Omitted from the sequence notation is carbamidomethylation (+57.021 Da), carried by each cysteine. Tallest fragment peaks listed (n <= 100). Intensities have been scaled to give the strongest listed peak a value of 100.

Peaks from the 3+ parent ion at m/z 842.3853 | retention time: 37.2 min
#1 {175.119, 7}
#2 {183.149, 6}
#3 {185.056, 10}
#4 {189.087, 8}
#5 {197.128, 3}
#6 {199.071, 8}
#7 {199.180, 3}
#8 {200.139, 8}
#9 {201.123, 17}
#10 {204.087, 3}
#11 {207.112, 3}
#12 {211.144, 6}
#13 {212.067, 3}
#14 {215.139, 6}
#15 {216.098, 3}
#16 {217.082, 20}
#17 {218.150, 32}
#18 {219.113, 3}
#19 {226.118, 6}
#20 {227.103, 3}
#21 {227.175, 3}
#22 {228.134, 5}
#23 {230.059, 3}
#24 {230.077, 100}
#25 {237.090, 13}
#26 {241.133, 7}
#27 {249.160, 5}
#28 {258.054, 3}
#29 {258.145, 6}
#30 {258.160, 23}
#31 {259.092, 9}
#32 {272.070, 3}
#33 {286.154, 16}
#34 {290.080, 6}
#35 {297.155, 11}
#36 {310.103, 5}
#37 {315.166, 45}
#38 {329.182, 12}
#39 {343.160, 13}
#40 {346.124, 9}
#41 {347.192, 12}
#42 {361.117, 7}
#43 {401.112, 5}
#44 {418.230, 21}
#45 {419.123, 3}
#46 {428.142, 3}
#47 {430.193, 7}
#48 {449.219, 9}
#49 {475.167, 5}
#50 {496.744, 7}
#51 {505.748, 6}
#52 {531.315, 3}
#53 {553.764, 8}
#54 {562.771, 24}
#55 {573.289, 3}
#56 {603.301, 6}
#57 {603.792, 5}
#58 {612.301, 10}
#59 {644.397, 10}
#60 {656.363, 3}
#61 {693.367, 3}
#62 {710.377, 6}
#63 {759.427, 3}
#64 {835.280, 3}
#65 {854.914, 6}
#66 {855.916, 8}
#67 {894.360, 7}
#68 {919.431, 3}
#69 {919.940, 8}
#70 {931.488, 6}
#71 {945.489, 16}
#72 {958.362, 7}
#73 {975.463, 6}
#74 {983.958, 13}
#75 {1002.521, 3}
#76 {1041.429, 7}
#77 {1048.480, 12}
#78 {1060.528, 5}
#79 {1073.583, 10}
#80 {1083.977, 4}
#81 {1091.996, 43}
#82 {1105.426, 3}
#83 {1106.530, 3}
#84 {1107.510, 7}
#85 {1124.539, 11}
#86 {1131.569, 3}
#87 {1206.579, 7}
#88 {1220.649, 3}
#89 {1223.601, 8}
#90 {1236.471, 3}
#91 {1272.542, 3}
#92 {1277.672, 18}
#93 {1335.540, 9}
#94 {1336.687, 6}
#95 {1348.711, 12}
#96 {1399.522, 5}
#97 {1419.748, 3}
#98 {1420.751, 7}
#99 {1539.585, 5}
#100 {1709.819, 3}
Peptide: DGGISEEECEAAGFKGEDLLAEAK (confident)
Mods: only the fixed ones
Elemental formula: C105H165N27O43S
Error: +2.6 ppm
Intensity explained: 59%
Cleavages seen: 18 of 23
Protein match: Cellobiose 2-epimerase (ce-ne1, C7G6G3)
Protein positions: 71-94
Species: Roseburia intestinalis
Precursor neutral mass: 2524.134 Da
Stretches of unproven order: D1-G3, C9-E10, G16-E17, A23-K24
Peak labels: internal SE-CO = 189.09, internal SE-H2O = 199.07, internal LL-CO = 199.18, y2-H2O = 200.14, y2-NH3 = 201.12, b3-H2O = 212.07, internal SE = 217.08, y2 = 218.15, internal LL = 227.18, internal GGI = 228.13, b3 = 230.08, internal GIS = 258.15, internal EE = 259.09, internal EC-H2O = 272.07, internal EC = 290.08, a4 = 315.17, y3-H2O = 329.18, b4 = 343.16, internal SEE = 346.12, y3 = 347.19, internal CEA = 361.12, internal EEC-H2O = 401.11, y4 = 418.23, internal EEC = 419.12, b5 = 430.19, internal SEEE = 475.17, y5 = 531.32, y6 = 644.40, y14^2 = 710.38, y7 = 759.43, y16^2 = 854.91, y17^2 = 919.43, y9 = 945.49, y18^2 = 983.96, y19^2 = 1048.48, y10 = 1073.58, y20^2 = 1092.00, y11 = 1220.65, y12 = 1277.67, y13 = 1348.71, y14 = 1419.75

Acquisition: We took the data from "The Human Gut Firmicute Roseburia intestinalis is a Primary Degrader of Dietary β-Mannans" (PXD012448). Sample species: Roseburia intestinalis L1-82. The sample: strain: L1-82; genome: PRJNA30005; medium: YCFA with 0.5% acetylated galactoglucomannan; time: mid-exponential phase. The proteins had been digested by trypsin. Instrument: Q Exactive (fragmentation by HCD).